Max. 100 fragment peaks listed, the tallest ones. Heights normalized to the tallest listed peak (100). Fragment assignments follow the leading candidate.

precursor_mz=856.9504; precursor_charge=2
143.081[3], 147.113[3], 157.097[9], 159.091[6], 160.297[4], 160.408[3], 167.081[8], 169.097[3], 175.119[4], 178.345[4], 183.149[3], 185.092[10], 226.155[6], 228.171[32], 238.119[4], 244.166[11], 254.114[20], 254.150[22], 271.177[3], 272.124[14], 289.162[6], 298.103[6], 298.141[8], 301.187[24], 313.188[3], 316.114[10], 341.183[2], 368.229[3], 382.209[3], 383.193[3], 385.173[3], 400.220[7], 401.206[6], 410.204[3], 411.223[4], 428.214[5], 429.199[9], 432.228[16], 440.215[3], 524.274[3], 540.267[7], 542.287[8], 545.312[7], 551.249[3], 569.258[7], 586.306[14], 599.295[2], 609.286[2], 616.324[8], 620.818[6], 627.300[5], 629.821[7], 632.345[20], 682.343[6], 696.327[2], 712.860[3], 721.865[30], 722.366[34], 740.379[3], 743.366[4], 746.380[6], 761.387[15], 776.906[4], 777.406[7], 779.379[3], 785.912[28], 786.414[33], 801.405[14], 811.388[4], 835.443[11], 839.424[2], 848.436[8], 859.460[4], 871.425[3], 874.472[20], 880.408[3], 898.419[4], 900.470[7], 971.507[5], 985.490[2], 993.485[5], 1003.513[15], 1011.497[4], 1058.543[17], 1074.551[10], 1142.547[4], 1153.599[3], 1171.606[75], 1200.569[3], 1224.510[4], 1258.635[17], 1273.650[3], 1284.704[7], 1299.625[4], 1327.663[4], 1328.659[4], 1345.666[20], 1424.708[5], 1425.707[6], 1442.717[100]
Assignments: 175.119 (y1) | 616.324 (y5) | 801.405 (y7) | 900.470 (y8) | 971.507 (y9) | 1058.543 (y10) | 1284.704 (y12) | 316.114 (b3) | 429.199 (b4) | 542.287 (b5) | 599.295 (y5-NH3) | 1153.599 (y11-H2O) | 298.103 (b3-H2O) | 524.274 (b5-H2O) | 401.206 (a4) | 848.436 (parent-NH3++) | 382.209 (int(VGQP))
Top hit: EADIIISAVGQPNMVR
Probability: 90%
Elemental formula: C73H125N21O24S
Share of listed intensity explained: 12%
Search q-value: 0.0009
Precursor neutral mass: 1711.886 Da
Residues the ladder does not order: E1-D3, G10-Q11, P12-V15

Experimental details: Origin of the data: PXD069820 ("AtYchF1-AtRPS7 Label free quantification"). This sample is of Arabidopsis thaliana origin. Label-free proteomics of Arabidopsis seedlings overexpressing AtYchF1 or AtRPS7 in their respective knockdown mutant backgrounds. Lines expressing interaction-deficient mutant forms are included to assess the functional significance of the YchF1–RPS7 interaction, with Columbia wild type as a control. Sample details: material: whole seedlings; time: 11 days old. Protease used: trypsin. Setup: Orbitrap Fusion Lumos, HCD.